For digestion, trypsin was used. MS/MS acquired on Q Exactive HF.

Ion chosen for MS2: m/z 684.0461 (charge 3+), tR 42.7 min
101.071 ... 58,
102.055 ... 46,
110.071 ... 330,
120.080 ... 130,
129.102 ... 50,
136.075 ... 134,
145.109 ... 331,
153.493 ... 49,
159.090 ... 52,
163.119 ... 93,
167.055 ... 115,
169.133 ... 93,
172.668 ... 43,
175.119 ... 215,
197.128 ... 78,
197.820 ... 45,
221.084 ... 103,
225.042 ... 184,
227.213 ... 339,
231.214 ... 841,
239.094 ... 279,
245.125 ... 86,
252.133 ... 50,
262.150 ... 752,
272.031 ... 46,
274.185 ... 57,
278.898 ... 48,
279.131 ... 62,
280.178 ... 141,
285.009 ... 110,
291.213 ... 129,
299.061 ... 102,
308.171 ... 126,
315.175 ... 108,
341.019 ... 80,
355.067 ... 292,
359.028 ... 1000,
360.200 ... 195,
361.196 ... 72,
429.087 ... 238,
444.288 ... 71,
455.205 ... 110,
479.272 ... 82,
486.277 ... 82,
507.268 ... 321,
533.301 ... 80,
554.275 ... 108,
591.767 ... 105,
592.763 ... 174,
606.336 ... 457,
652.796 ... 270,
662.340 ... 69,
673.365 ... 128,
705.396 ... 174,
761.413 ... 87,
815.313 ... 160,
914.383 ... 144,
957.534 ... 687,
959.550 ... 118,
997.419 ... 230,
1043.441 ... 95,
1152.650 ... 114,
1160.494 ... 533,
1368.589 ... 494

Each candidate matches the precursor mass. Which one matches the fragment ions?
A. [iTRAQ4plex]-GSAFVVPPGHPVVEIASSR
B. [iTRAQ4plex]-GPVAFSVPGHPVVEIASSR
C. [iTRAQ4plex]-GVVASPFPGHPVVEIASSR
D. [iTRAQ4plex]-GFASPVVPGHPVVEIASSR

Answer: A, [iTRAQ4plex]-GSAFVVPPGHPVVEIASSR. Count of matched b and y ions: 12 for A, 7 for B, 7 for C and 8 for D.

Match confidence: 99%
Assigned peaks: 175.119 -> y1 +R; 262.150 -> y2 +S; 533.301 -> y5 +IAS; 662.340 -> y6 +E; 761.413 -> y7 +V; 957.534 -> y9 +PV; 479.272 -> y9++; 673.365 -> y13++; 360.200 -> b3 +[iTRAQ4plex]-GSA; 507.268 -> b4 +F; 606.336 -> b5 +V; 705.396 -> b6 +V; 245.125 -> y2-NH3; 252.133 -> int PPG; 102.055 -> immonium E; 110.071 -> immonium H; 120.080 -> immonium F; 145.109 -> tag ion